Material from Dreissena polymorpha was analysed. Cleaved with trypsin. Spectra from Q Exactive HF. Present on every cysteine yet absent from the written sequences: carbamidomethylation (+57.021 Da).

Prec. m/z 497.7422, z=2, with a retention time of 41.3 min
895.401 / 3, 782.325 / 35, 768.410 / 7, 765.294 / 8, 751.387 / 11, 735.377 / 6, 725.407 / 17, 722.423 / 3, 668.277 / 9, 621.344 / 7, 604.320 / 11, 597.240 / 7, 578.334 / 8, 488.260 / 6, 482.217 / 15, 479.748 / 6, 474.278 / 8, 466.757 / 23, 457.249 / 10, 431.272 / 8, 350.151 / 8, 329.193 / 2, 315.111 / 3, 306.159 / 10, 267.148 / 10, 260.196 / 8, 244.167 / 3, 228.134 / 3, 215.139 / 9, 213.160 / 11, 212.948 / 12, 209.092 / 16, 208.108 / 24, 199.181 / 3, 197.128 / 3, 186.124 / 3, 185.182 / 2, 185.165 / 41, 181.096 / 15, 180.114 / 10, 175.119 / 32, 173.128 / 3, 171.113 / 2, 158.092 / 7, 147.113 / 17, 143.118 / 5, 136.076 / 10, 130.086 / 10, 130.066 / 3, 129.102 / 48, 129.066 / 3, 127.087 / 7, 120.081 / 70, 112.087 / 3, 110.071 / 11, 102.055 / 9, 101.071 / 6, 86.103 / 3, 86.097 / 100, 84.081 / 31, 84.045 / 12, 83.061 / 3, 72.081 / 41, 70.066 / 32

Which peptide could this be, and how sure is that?
VLNADCFR, probability 0.99

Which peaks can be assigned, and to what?
86.097 L/I immonium | 120.081 F immonium | 72.081 V immonium | 185.165 a2 | 782.325 y6 | 175.119 y1 | 482.217 y3 | 213.160 b2 | 668.277 y5 | 765.294 y6-NH3 | 158.092 y1-NH3 | 597.240 y4 | 228.134 internal LN | 895.401 y7 | 112.087 R-NH3 immonium

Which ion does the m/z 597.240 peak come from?
Assignment for m/z 597.240: y4, i.e. the last 4 residues (DCFR), charge 1+.

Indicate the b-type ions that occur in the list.
b2.

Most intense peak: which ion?
m/z 86.097 = L/I immonium; the immonium ion of leucine or isoleucine.